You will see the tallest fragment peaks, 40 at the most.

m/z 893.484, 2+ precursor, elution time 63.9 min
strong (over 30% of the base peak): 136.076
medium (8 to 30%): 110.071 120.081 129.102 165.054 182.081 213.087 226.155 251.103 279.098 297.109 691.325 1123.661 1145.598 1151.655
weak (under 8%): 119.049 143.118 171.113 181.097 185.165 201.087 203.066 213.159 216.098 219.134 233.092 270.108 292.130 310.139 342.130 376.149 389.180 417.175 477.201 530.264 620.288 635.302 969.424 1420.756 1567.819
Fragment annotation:
120.081: immonium F
185.165: a_2+
213.159: b_2+
219.134: y_2+
635.302: y_6+
1123.661: a_11+
1145.598: y_11+
1151.655: b_11+
1420.756: b_14+
1567.819: b_15+
Possible sequences:
  IVNTNVPRASVPDGFLS (prob. 90%)
PTMs: none; Calculated mass: 1784.9421 Da; Intensity explained: 21%; Taxon: Homo sapiens; Neutral mass: 1784.953 Da; Order taken from the database: I1-V2, N3-V6, P7-V11, P12-G14, L16-S17

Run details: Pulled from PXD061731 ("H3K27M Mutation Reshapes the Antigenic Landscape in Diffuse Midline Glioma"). Material from Homo sapiens was analysed. Sample details: strain: BT245; material: cells; genotype: H3K27M knockout (mutant H3F3A allele disrupted); health: diffuse midline glioma, H3K27-altered; treatment: untreated; medium: tumour stem medium; extract: HLA class I immunoprecipitation (W6/32). Which protease was used? None; the peptides were measured undigested. The spectra come from Orbitrap Exploris 480, and fragmentation was by HCD.